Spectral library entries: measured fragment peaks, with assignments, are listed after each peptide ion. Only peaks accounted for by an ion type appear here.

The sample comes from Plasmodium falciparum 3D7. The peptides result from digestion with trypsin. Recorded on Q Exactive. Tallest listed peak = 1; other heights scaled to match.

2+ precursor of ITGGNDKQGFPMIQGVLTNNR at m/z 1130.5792
175.119 0.099 = y1
187.144 0.028 = a2
215.139 0.046 = b2
229.093 0.042 = internal-NN
244.129 0.033 = internal-DK
272.135 0.034 = y2-NH3
289.162 0.041 = y2
330.141 0.034 = internal-TNN
333.155 0.030 = internal-QGF
344.119 0.109 = internal-GGND
403.205 0.068 = y3
443.225 0.032 = b5
461.250 0.028 = internal-KQGF
470.243 0.028 = internal-PMIQ
504.252 0.161 = y4
558.251 0.052 = b6
617.337 0.164 = y5
626.331 0.026 = internal-PMIQGV
686.347 0.084 = b7
716.404 0.040 = y6
773.425 0.202 = y7
796.393 0.094 = b8-H2O
814.406 0.089 = b8
871.428 0.045 = b9
884.464 0.054 = y8-NH3
901.484 0.200 = y8
990.498 0.058 = a10
1014.569 0.100 = y9
1018.494 0.140 = b10
1121.573 0.031 = precursor-H2O 2+
1145.615 0.046 = y10
1225.630 0.090 = y11-NH3
1242.661 1.000 = y11
1246.587 0.028 = b12
1389.729 0.143 = y12
1429.726 0.034 = y13-NH3
1446.750 0.508 = y13
1556.795 0.037 = y14-H2O
1557.786 0.128 = y14-NH3
1574.807 0.285 = y14
1702.903 0.060 = y15
2046.014 0.035 = y19
2130.045 0.027 = y20-NH3
Reliability: confident

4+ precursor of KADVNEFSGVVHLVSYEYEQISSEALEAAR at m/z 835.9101
229.129 0.025 = y2-NH3
240.098 0.096 = internal-EQ-H2O
242.150 0.053 = internal-QI
246.157 0.057 = y2
258.109 0.066 = internal-EQ
265.119 0.060 = internal-YE-CO
275.103 0.024 = internal-YE-H2O
288.120 0.028 = internal-SEA
293.114 0.156 = internal-YE
314.171 0.024 = internal-EAL
317.194 0.178 = y3
350.219 0.032 = internal-VHL
375.152 0.025 = internal-SSEA
380.146 0.039 = internal-SYE
421.172 0.052 = internal-YEQ
446.237 0.217 = y4
559.321 0.236 = y5
630.358 0.379 = y6
657.320 0.045 = b6
741.393 0.025 = y7-H2O
759.401 0.189 = y7
804.390 0.028 = b7
828.424 0.040 = y8-H2O
891.427 0.023 = b8
915.454 0.070 = y9-H2O
933.464 1.000 = y9
1046.549 0.240 = y10
1146.580 0.147 = b11
1156.596 0.024 = y11-H2O
1174.607 0.080 = y11
1255.649 0.030 = a12
1283.636 0.049 = b12
1396.722 0.206 = b13
1467.798 0.024 = a14
1495.791 0.212 = b14
1564.813 0.094 = b15-H2O
1582.822 0.118 = b15
1717.888 0.026 = a16
1727.875 0.091 = b16-H2O
1745.888 0.054 = b16
1846.936 0.043 = a17
1856.918 0.034 = b17-H2O
1874.929 0.445 = b17
2010.003 0.031 = a18
2019.983 0.025 = b18-H2O
2037.996 0.177 = b18
2167.035 0.137 = b19
2295.096 0.127 = b20
Reliability: confident